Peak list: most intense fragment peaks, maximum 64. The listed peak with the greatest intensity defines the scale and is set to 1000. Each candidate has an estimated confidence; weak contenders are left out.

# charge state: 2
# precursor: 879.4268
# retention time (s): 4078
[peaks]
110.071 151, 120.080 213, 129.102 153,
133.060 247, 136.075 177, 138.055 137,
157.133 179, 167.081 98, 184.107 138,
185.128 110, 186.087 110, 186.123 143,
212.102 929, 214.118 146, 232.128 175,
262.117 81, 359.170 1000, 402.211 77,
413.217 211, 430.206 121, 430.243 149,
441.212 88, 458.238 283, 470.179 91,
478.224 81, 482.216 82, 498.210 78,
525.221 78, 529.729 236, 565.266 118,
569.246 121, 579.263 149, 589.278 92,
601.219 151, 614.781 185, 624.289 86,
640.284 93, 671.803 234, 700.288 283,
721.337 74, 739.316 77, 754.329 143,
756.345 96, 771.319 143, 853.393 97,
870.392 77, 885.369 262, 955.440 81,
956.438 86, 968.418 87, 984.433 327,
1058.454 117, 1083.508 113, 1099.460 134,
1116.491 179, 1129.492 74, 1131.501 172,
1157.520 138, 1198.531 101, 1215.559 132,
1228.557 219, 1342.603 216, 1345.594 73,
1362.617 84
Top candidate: IAPNFVMSAAHCVANVN
Probability correct: 0.90
Mass error: +0.1 ppm
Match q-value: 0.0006
Protein match: Neutrophil elastase (ELANE, P08246)
Residues: 60-76
Peak assignments: 110.071 = H immonium | 120.080 = F immonium | 133.060 = y1 | 157.133 = a2 | 185.128 = b2 | 214.118 = y2-H2O | 232.128 = y2 | 739.316 = y7-NH3 | 756.345 = y7 | 968.418 = y10-NH3 | 1099.460 = y11-NH3 | 1116.491 = y11 | 1198.531 = y12-NH3 | 1215.559 = y12 | 1345.594 = y13-NH3 | 1362.617 = y13

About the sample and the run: The sample derives from Homo sapiens. Was there a digestion step? No, the peptides were measured without protease treatment. The instrument was LTQ Orbitrap, and the fragmentation method was HCD.